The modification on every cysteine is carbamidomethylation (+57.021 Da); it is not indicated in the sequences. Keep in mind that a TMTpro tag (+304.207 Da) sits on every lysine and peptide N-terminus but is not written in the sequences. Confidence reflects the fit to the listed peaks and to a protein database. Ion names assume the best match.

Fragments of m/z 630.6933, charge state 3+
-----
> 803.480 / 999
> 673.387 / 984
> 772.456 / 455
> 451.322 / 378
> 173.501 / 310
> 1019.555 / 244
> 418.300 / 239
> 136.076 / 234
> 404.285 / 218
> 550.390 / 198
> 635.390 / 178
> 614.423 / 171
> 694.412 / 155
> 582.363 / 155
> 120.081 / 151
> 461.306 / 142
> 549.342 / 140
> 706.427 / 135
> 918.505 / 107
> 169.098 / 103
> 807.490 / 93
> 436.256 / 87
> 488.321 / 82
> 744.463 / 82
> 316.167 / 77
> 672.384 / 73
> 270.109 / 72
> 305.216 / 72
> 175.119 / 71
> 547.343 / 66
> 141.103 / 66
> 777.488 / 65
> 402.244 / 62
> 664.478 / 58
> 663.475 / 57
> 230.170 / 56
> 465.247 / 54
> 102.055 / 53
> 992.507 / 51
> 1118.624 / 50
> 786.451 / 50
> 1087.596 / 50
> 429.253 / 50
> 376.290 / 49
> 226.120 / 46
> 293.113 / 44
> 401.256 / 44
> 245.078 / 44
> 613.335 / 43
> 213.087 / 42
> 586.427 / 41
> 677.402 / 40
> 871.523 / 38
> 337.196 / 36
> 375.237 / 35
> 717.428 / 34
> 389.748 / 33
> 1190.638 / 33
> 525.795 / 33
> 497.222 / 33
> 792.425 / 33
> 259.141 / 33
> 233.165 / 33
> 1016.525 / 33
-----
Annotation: F immonium = 120.081 | int(PA-CO) = 141.103 | int(PA) = 169.098 | y1 = 175.119 | int(PD) = 213.087 | y2-NH3 = 259.141 | int(GPD) = 270.109 | whole tag = 305.216 | int(PAF) = 316.167 | y3 = 375.237 | a1 = 376.290 | y7²⁺ = 402.244 | b1 = 404.285 | int(PAFL) = 429.253 | b2 = 461.306 | y4 = 488.321 | y5 = 635.390 | b4 = 673.387 | y6 = 706.427 | a5 = 744.463 | b5 = 772.456 | y7-NH3 = 786.451 | y7 = 803.480 | b6 = 871.523 | y8 = 918.505 | y9 = 1019.555 | b8 = 1087.596 | y10 = 1118.624
Leading candidate: VGPDVVTDPAFLVTR (99%)
Mods: only the fixed ones
Molecular formula: C80[13C]7H141N19[15N]2O25
Monoisotopic mass: 1889.0583 Da
Error: -0.1 ppm
Matched intensity: 59%
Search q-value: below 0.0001
Species: Mus musculus
Precursor neutral mass: 1889.058 Da
Residues whose order the peaks leave open: P3-D4, V13-T14

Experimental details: The sample was sourced from Mus musculus. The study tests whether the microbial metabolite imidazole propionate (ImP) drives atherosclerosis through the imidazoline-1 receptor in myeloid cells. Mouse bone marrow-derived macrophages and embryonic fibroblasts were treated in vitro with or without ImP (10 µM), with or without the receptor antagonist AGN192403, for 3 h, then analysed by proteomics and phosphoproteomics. Protease for the digest: trypsin. How were the spectra acquired? On Orbitrap Fusion, using HCD.